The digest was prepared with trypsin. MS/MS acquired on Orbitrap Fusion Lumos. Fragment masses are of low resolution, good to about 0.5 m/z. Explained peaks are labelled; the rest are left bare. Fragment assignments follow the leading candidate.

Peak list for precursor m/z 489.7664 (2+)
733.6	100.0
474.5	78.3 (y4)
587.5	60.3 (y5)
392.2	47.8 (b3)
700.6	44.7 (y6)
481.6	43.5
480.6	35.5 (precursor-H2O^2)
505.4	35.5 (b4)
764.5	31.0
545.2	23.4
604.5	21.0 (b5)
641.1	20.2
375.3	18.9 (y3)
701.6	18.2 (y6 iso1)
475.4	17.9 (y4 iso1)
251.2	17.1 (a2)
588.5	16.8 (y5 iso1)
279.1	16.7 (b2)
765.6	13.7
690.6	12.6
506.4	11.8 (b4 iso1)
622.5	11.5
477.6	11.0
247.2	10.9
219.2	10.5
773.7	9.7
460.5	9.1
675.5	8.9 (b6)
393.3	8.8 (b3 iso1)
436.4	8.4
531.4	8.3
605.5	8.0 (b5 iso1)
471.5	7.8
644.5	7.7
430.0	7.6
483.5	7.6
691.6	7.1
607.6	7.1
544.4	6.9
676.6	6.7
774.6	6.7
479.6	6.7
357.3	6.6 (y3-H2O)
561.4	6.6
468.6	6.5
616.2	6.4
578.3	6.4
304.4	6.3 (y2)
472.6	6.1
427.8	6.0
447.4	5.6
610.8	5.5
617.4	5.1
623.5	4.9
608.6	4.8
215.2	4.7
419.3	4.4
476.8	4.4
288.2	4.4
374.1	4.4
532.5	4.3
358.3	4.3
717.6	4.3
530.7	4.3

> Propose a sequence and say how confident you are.
DYLIVAER - 99%

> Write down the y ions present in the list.
y2, y3, y4, y5 and y6.

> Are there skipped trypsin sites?
Missed cleavages: none.